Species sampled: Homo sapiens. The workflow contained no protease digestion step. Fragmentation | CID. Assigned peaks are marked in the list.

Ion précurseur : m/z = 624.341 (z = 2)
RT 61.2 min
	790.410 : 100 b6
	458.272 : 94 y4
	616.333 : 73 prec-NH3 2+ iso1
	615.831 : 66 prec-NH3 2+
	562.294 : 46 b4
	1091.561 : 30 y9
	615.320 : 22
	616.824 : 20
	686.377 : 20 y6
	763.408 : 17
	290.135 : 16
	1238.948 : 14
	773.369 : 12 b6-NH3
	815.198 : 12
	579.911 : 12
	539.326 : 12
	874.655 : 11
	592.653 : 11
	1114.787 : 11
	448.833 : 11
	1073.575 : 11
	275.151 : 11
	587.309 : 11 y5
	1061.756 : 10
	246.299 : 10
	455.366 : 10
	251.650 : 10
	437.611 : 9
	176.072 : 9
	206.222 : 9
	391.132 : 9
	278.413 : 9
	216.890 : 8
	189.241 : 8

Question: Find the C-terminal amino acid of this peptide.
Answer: Arginine [R].

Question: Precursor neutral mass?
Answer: 1246.667 Da, found by subtracting 1.00728 from the m/z and multiplying the difference by 2.

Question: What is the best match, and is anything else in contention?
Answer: RYLEVEPVSR, almost certain